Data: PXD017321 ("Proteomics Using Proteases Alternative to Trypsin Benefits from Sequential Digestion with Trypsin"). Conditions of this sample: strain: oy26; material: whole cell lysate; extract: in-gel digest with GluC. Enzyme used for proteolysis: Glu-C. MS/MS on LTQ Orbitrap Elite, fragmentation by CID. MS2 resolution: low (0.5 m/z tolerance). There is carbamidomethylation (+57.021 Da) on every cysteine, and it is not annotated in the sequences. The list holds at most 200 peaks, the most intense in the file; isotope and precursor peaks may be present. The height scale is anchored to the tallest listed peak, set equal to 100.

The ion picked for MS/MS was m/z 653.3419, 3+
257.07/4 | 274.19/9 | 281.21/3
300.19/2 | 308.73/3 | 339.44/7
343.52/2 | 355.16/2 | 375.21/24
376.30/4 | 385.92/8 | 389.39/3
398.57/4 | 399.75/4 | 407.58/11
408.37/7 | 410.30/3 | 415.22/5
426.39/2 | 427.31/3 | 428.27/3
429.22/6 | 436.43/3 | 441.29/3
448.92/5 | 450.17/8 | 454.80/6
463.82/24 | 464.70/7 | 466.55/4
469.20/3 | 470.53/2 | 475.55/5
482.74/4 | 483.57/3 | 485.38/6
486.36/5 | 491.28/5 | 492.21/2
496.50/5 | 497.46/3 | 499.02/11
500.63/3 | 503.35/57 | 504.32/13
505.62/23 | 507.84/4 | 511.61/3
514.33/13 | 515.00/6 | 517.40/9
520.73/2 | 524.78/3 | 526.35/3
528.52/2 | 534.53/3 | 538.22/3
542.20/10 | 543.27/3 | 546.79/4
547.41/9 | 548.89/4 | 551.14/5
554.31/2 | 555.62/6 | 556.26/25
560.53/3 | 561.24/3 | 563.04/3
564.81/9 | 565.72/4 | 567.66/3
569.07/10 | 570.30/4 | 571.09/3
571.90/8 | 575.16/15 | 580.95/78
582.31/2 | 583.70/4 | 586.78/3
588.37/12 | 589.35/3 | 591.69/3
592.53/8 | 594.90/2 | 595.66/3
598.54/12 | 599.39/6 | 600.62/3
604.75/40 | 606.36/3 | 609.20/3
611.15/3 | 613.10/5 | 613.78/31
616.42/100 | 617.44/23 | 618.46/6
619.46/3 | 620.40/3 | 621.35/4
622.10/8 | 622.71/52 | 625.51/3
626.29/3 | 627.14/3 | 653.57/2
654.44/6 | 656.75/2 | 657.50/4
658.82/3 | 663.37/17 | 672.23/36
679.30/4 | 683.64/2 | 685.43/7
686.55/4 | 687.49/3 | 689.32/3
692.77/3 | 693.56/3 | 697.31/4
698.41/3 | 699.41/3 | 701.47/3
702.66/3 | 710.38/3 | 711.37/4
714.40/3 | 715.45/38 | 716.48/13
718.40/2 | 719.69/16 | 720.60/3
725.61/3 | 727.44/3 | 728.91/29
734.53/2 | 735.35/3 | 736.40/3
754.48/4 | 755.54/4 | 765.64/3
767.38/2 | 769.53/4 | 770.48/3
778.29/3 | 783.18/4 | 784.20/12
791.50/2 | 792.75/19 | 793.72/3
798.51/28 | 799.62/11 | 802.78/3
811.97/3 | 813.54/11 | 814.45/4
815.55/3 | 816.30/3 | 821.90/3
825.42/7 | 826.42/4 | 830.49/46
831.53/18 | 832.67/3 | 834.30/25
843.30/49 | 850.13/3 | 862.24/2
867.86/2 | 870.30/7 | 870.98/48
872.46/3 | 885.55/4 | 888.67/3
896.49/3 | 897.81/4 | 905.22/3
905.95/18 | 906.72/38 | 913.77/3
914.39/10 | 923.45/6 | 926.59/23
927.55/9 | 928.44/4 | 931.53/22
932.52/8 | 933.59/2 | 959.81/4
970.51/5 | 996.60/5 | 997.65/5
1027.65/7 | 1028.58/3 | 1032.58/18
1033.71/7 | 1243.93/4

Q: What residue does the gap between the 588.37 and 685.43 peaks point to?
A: Between the peaks lies a gap of 97.06, matching proline (P), for which the residue mass is 97.05.

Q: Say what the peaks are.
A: y3 at 375.21, y4 at 503.35, y5 at 616.42, y6 at 715.45, y7 at 830.49, y8 at 931.53, y9 at 1032.58, y10++ at 580.95, y15++ at 843.30, b2 at 274.19, b5 at 588.37, b6 at 685.43, b7 at 798.51, b8 at 926.59, b8++ at 463.82, b9 at 1027.65, b9++ at 514.33, b10++ at 564.81, b11++ at 622.71, b12++ at 672.23, b14++ at 792.75, b16++ at 905.95, b16+++ at 604.75, y7-NH3 at 813.54, y3 13C at 376.30, y4 13C at 504.32, b5 13C at 589.35, y5 13C at 617.44, b6 13C at 686.55, y6 13C at 716.48, y7-NH3 13C at 814.45, y7 13C at 831.53, b8 13C at 927.55, y8 13C at 932.52, b9 13C at 1028.58, y9 13C at 1033.71

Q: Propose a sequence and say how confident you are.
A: LCSRAPLQTTDVLQRAE 99%

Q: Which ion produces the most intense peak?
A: m/z: 616.42 | Ion: y5 | Description: the last 5 residues (LQRAE), charge 1+